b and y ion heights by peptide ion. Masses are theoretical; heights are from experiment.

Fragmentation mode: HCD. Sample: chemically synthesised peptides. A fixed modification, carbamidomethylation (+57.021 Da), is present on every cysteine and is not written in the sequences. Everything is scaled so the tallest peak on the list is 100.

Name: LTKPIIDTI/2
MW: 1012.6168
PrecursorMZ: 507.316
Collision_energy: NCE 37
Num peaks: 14
132.102 100 y1+
215.139 49 b2+
233.150 77 y2+
343.234 11 b3+
348.177 3 y3+
391.245 2 b7++
461.261 2 y4+
553.371 24 b5+
666.455 9 b6+
671.397 18 y6+
781.482 27 b7+
799.492 14 y7+
882.529 8 b8+
900.540 5 y8+

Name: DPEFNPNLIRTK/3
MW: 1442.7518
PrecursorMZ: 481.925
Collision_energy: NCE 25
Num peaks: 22
147.113 4 y1+
213.087 26 b2+
248.160 3 y2+
259.176 3 y4++
315.719 4 y5++
342.130 23 b3+
372.740 1 y6++
404.262 10 y3+
421.266 92 y7++
478.288 36 y8++
489.198 6 b4+
517.346 38 y4+
551.822 65 y9++
603.241 23 b5+
616.343 100 y10++
630.430 27 y5+
664.870 14 y11++
700.294 4 b6+
744.473 6 y6+
814.337 6 b7+
841.525 18 y7+
955.568 3 y8+

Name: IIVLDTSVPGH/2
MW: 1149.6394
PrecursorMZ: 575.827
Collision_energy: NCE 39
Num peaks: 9
156.077 40 y1+
213.098 15 y2+
227.175 43 b2+
310.151 100 y3+
326.244 6 b3+
409.219 4 y4+
597.299 2 y6+
712.326 2 y7+
825.410 1 y8+

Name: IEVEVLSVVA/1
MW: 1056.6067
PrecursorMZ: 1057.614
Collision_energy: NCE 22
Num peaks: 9
342.202 5 b3+
471.245 11 b4+
488.308 4 y5+
570.313 53 b5+
683.397 53 b6+
716.419 4 y7+
770.429 44 b7+
869.498 100 b8+
968.566 91 b9+

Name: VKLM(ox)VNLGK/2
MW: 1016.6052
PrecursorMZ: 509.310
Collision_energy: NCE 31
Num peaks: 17
147.113 12 y1+
204.134 20 y2+
228.171 26 b2+
317.218 8 y3+
341.255 9 b3+
351.204 2 b6++
395.728 4 y7++
431.261 12 y4+
459.776 79 y8++
488.290 3 b4+
530.330 19 y5+
677.365 27 y6+
701.401 6 b6+
790.449 100 y7+
814.486 4 b7+
871.507 3 b8+
918.544 7 y8+

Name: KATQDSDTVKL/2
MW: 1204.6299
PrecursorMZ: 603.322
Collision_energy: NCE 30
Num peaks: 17
132.102 6 y1+
200.139 10 b2+
260.197 70 y2+
301.187 4 b3+
359.265 6 y3+
424.193 4 b8++
460.313 10 y4+
537.775 4 b10++
544.273 8 b5+
662.372 6 y6+
746.332 16 b7+
777.399 8 y7+
847.379 26 b8+
905.457 4 y8+
946.448 100 b9+
1006.505 20 y9+
1077.542 20 y10+